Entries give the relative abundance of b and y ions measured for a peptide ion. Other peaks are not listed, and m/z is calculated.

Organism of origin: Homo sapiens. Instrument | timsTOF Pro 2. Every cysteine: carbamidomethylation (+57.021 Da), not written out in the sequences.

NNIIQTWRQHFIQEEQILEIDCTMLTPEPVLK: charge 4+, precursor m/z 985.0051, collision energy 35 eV
456.3181, 389 [y4]; 514.2964, 403 [y9^2]
585.3607, 484 [y5]; 646.3364, 91 [b10^2]
682.4134, 1000 [y6]; 684.3675, 226 [b6]
758.8911, 625 [y13^2]; 783.4611, 806 [y7]
896.5452, 412 [y8]; 969.4845, 421 [b15^2]
1027.5856, 425 [y9]; 1033.5138, 403 [b16^2]
1090.0558, 122 [b17^2]; 1128.6333, 267 [y10]
1146.5978, 452 [b18^2]; 1211.1191, 271 [b19^2]
1250.1396, 357 [y21^2]; 1267.6611, 502 [b20^2]
1288.6639, 172 [y11]; 1325.1747, 864 [b21^2]
1403.6909, 348 [y12]; 1455.7137, 244 [b23^2]
1521.2340, 308 [b24^2]; 1577.7761, 127 [b25^2]
1645.8175, 95 [y14]

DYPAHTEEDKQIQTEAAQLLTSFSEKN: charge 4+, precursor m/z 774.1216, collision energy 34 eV
261.1557, 463 [y2]; 390.1983, 616 [y3]
406.6929, 665 [y7^2]; 619.3248, 379 [y11^2]
624.2988, 256 [y5]; 711.3308, 305 [y6]
778.3548, 389 [b13^2]; 812.3785, 532 [y7]
890.4598, 566 [y16^2]; 893.4000, 207 [b15^2]
925.4625, 335 [y8]; 928.9185, 1000 [b16^2]
943.3792, 448 [b8]; 964.4371, 488 [b17^2]
1028.4663, 882 [b18^2]; 1038.5466, 266 [y9]
1085.0084, 414 [b19^2]; 1237.6423, 182 [y11]

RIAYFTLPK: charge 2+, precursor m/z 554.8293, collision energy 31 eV
244.1656, 384 [y2]; 341.2296, 397 [b3]
357.2496, 420 [y3]; 458.2973, 285 [y4]
504.2929, 334 [b4]; 605.3657, 462 [y5]
651.3613, 574 [b5]; 752.4090, 688 [b6]
839.4662, 308 [y7]; 865.4930, 1000 [b7]
952.5502, 157 [y8]

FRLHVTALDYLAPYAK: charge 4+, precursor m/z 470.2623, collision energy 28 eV
218.1499, 1000 [y2]; 304.1768, 49 [b2]
377.7216, 604 [b6^2]; 381.2133, 234 [y3]
413.2401, 449 [b7^2]; 469.7822, 441 [b8^2]
478.2660, 574 [y4]; 527.2844, 823 [y9^2]
527.2957, 736 [b9^2]; 549.3031, 706 [y5]
554.3198, 309 [b4]; 608.8273, 264 [b10^2]
653.3882, 377 [b5]; 662.3872, 223 [y6]
754.4359, 291 [b6]; 825.4505, 72 [y7]
825.4730, 264 [b7]; 938.5571, 208 [b8]
1053.5615, 291 [y9]; 1053.5840, 449 [b9]
1216.6473, 193 [b10]

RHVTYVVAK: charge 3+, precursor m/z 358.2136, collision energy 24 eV
294.1673, 412 [b2]; 329.1770, 546 [b5^2]
416.2867, 495 [y4]; 579.3501, 366 [y5]
657.3467, 196 [b5]; 680.3978, 320 [y6]
756.4152, 1000 [b6]